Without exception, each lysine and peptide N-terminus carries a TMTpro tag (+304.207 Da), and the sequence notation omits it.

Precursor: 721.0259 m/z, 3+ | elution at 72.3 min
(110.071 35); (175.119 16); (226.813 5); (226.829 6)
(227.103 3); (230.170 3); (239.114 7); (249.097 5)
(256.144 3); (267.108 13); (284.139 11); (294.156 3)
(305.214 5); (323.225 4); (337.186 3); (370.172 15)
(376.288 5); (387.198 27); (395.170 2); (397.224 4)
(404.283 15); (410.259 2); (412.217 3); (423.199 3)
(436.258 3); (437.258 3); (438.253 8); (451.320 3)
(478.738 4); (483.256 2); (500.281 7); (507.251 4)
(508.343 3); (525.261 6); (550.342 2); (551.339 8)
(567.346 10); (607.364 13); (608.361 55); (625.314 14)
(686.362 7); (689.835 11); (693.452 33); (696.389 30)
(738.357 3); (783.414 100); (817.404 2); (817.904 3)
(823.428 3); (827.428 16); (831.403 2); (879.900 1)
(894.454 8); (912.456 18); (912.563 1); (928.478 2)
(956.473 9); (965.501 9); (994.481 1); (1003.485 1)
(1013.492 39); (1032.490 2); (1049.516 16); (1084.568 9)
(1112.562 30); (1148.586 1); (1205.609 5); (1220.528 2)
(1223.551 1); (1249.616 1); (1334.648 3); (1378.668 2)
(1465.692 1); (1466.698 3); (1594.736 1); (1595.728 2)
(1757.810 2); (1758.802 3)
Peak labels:
175.119 → y1
387.198 → y3
500.281 → y4
686.362 → y5
783.414 → y6
912.456 → y7
1049.516 → y8
525.261 → y8++
1148.586 → y9
1205.609 → y10
1334.648 → y11
1465.692 → y12
1594.736 → y13
404.283 → b1
567.346 → b2
696.389 → b3
827.428 → b4
956.473 → b5
1013.492 → b6
1112.562 → b7
1249.616 → b8
625.314 → b8++
1378.668 → b9
689.835 → b9++
738.357 → b10++
831.403 → b11++
370.172 → y3-NH3
483.256 → y4-NH3
894.454 → y7-H2O
1032.490 → y8-NH3
376.288 → a1
928.478 → a5
1084.568 → a7
227.103 → int(EP)
239.114 → int(HE-CO)
249.097 → int(HE-H2O)
256.144 → int(PW-CO)
267.108 → int(HE)
284.139 → int(PW)
294.156 → int(GVH)
397.224 → int(PWI)
423.199 → int(EGVH)
110.071 → immonium H
305.214 → intact tag
Peptide call: VYEMEGVHEPWIPDR
Reliability: secure
Formula: C92[13C]7H146N22[15N]2O28S
Calculated monoisotopic mass: 2160.0635 Da
Error: -3.5 ppm
Explained intensity: 72%
From protein: Phosphatidate phosphatase APP1 catalytic domain-containing protein (Bd1034, Q6MP33)
Position in protein: 336-350
Taxon: Bdellovibrio bacteriovorus

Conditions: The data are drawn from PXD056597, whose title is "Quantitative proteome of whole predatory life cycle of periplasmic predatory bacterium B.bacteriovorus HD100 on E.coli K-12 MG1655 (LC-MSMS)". The sample was sourced from Bdellovibrio bacteriovorus HD100. The protein sample was treated with trypsin for digestion. For these measurements the instrument was Orbitrap Fusion Lumos.